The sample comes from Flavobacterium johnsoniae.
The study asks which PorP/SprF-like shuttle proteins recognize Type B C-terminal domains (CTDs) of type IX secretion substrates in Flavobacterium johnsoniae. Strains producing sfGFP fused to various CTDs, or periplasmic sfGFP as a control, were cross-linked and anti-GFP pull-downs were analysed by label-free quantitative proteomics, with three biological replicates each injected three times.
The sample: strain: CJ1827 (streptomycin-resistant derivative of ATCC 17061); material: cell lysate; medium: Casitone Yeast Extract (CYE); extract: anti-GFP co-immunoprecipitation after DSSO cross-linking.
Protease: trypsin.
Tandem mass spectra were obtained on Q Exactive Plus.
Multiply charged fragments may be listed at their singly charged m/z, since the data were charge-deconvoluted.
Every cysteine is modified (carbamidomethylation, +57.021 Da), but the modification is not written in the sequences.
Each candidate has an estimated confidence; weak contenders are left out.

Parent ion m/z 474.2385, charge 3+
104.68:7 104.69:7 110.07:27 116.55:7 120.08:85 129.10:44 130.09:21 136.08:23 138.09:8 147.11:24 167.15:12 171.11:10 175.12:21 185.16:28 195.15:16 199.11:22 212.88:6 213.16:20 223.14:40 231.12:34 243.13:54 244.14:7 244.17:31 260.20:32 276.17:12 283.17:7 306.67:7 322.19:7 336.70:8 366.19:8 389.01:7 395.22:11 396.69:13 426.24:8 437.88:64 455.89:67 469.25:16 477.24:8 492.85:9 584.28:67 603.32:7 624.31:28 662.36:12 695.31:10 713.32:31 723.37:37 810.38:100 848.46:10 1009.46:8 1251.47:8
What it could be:
1. FKHPTPEDFFR (confidence 0.99)
Modified residues: none | Chemical formula: C68H93N17O17 | Calculated mass: 1419.6935 Da | Intensity explained: 35% | Bonds covered: 7 of 10 | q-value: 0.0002 | Observed mass: 1419.694 Da | Order not fixed by the main ion series: F1-K2, H3-T5
Assignments:
175.12 → y1
322.19 → y2
469.25 → y3
584.28 → y4
713.32 → y5
810.38 → y6
276.17 → b2
695.31 → y5-H2O
396.69 → y6-H2O^2+
395.22 → b3-H2O
110.07 → imm. H
120.08 → imm. F